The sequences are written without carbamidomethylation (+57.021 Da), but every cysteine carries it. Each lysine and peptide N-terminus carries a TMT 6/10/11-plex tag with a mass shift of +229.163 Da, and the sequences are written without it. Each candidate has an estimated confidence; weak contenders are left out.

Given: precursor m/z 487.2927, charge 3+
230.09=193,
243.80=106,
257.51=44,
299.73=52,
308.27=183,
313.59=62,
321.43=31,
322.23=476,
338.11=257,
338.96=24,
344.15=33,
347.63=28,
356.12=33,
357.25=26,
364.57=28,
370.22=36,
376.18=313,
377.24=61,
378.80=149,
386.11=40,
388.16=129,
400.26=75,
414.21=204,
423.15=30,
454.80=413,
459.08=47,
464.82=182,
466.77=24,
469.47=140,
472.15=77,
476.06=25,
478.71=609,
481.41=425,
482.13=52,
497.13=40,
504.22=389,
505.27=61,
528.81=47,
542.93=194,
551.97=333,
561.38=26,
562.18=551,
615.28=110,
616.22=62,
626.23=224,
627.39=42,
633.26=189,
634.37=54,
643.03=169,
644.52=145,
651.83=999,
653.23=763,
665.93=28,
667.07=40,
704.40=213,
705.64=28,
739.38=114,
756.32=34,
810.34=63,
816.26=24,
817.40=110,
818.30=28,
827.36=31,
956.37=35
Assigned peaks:
* 478.71 = b6++
* 322.23 = b3++
* 481.41 = prec-H2O+++
* 504.22 = y2
* 376.18 = y1
* 626.23 = b3-NH3
* 704.40 = y4
* 414.21 = b5++
* 542.93 = b7++
* 633.26 = y3
* 464.82 = y6-H2O++
* 378.80 = b4++
* 739.38 = b4-NH3
* 817.40 = y5
* 615.28 = a3 or y3-H2O
* 810.34 = b5-NH3
* 377.24 = y1 isotope
* 505.27 = y2 isotope
* 634.37 = y3 isotope
* 627.39 = b3-NH3 isotope
* 386.11 = b1
* 956.37 = b6
* 756.32 = b4
* 827.36 = b5
* 818.30 = y5 isotope
Possible sequences:
- RQEIAEQK [0.99]
Matched intensity: 45%; Bond coverage: 6 of 7; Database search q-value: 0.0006; Neutral mass: 1458.856 Da

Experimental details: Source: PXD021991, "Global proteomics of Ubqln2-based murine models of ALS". The study's record names Homo sapiens and Mus musculus. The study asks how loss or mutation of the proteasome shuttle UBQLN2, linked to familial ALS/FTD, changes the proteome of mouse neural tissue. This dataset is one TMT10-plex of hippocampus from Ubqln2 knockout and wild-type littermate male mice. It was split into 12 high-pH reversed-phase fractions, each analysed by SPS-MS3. Sample details: material: hippocampus; tmt channels: Ubqln2 knockout and wild type littermates mixed; method: TMT10-plex SPS-MS3, Orbitrap Fusion; fraction: 11. Digested with trypsin. The technique used to fragment the peptides was CID. MS2 resolution: low (0.5 m/z tolerance).